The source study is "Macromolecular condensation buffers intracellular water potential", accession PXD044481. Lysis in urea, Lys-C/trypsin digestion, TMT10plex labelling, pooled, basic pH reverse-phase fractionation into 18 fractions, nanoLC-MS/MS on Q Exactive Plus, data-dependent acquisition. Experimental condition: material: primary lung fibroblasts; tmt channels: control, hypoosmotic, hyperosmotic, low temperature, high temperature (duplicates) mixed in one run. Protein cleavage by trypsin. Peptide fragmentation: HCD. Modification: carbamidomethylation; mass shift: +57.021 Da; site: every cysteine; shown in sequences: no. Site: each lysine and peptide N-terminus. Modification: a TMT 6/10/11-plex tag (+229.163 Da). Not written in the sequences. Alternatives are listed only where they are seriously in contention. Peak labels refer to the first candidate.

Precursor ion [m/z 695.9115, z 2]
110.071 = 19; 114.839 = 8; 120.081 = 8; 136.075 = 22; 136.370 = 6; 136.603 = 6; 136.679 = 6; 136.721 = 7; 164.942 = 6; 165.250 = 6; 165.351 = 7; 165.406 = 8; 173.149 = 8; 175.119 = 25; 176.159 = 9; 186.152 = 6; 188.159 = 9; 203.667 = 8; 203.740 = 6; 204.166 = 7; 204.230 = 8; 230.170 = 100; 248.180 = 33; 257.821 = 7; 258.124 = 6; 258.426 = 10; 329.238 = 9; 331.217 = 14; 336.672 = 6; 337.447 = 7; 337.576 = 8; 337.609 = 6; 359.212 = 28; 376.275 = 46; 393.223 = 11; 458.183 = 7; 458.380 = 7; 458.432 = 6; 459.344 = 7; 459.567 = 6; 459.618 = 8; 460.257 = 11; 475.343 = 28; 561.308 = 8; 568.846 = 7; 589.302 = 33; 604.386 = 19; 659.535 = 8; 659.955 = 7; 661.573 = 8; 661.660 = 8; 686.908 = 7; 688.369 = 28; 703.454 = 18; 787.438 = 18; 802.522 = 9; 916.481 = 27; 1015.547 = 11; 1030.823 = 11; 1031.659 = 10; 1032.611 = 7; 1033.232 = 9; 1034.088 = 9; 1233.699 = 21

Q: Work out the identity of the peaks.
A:
m/z 230.170: whole tag
m/z 331.217: a(1)
m/z 359.212: b(1)
m/z 376.275: y(1)
m/z 460.257: b(2)
m/z 475.343: y(2)
m/z 561.308: a(3)
m/z 589.302: b(3)
m/z 604.386: y(3)
m/z 686.908: precursor-18(2+)
m/z 688.369: b(4)
m/z 703.454: y(4)
m/z 787.438: b(5)
m/z 802.522: y(5)
m/z 916.481: b(6)
m/z 1015.547: b(7)
m/z 1032.611: y(7)

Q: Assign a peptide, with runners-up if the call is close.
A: {"ETEVVEVK": "very strong"}

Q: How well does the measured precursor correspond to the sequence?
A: Error -2.6 ppm vs. calculated m/z 695.9133.